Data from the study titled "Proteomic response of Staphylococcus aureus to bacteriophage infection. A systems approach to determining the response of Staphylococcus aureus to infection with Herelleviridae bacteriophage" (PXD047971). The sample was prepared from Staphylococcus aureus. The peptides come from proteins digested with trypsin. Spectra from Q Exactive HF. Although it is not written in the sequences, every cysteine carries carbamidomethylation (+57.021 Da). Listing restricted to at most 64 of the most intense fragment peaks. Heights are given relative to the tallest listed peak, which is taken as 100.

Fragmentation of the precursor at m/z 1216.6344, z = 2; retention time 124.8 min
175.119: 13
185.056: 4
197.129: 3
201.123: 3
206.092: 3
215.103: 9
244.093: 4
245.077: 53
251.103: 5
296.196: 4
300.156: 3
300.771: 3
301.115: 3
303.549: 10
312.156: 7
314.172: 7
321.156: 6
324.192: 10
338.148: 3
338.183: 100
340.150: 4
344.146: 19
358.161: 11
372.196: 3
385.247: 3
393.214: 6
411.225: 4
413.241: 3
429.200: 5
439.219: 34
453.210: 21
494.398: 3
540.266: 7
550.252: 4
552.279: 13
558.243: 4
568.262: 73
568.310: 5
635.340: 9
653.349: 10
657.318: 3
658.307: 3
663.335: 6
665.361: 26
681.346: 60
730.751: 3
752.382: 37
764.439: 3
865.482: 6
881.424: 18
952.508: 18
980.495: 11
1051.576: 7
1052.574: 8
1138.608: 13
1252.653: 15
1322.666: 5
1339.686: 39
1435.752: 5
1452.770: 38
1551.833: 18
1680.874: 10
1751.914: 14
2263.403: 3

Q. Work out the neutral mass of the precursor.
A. (m/z − 1.00728) × 2 = 2431.254 Da.

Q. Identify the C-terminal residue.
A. It is arginine (R).

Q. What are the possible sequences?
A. (pyro)-QLVDEIAEVLSNSVSTVIVDYR, very strong

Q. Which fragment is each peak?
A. 175.119: y1 | 197.129: a2 | 201.123: internal LS | 215.103: internal VD | 245.077: internal DE | 296.196: a3 | 300.156: internal AEV | 314.172: internal EIA | 321.156: y2-17 | 324.192: b3 | 338.183: y2 | 340.150: internal DEI-18 | 344.146: internal VDE | 358.161: internal DEI | 411.225: a4 | 413.241: internal IAEV | 429.200: internal DEIA | 439.219: b4 | 453.210: y3 | 540.266: a5 | 550.252: b5-18 | 552.279: y4 | 568.262: b5 | 653.349: a6 | 663.335: b6-18 | 665.361: y5 | 681.346: b6 | 752.382: b7 | 865.482: y7 | 881.424: b8 | 952.508: y8 | 980.495: b9 | 1051.576: y9 | 1052.574: y9+i | 1138.608: y10 | 1252.653: y11 | 1322.666: y12-17 | 1339.686: y12 | 1435.752: y13-17 | 1452.770: y13 | 1551.833: y14 | 1680.874: y15 | 1751.914: y16